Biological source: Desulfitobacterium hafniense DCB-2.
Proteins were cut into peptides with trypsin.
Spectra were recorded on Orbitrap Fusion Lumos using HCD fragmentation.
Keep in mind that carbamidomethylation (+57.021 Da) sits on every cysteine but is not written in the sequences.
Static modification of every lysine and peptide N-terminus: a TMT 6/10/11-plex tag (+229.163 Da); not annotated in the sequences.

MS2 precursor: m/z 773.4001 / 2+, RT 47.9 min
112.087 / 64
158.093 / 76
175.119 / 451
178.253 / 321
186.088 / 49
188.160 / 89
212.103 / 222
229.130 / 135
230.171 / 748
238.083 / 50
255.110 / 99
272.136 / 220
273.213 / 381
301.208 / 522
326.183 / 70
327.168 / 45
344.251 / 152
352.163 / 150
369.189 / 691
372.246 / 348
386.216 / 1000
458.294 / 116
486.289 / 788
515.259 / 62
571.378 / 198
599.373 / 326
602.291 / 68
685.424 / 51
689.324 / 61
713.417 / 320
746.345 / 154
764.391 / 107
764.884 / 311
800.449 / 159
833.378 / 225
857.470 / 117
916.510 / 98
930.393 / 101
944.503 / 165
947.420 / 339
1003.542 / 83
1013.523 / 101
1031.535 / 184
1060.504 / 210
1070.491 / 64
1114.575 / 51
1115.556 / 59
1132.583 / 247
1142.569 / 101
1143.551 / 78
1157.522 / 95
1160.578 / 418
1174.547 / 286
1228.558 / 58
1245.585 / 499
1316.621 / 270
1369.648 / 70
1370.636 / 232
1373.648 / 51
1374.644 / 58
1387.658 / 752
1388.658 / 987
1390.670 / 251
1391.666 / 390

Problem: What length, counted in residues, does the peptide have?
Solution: Its length is 13 residues.

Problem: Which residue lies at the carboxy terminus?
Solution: Arginine, symbol R.

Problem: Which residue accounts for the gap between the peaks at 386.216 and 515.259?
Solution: Measured gap 129.043 versus residue mass 129.043: a match to glutamate (E).

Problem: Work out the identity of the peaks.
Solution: 175.119 y1 +R, 386.216 y3 +PN, 515.259 y4 +E, 602.291 y5 +S, 689.324 y6 +S, 746.345 y7 +G, 833.378 y8 +S, 947.420 y9 +N, 1060.504 y10 +I, 1174.547 y11 +N, 1245.585 y12 +A, 301.208 b1 +A, 372.246 b2 +A, 486.289 b3 +N, 599.373 b4 +I, 713.417 b5 +N, 800.449 b6 +S, 857.470 b7 +G, 944.503 b8 +S, 1031.535 b9 +S, 1160.578 b10 +E, 158.093 y1-NH3, 272.136 y2-NH3, 369.189 y3-NH3, 930.393 y9-NH3, 1157.522 y11-NH3, 1228.558 y12-NH3, 1013.523 b9-H2O, 1142.569 b10-H2O, 1143.551 b10-NH3, 273.213 a1, 344.251 a2, 458.294 a3, 571.378 a4, 685.424 a5, 916.510 a8, 1003.542 a9, 1132.583 a10, 764.391 p-H2O²⁺, 764.884 p-NH3²⁺, 186.088 int(AN), 212.103 int(PN), 112.087 R-NH3 immonium, 230.171 intact tag

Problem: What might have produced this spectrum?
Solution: AANINSGSSEPNR
Match probability: 99%

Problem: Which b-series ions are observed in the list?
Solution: b1, b2, b3, b4, b5, b6, b7, b8, b9 and b10.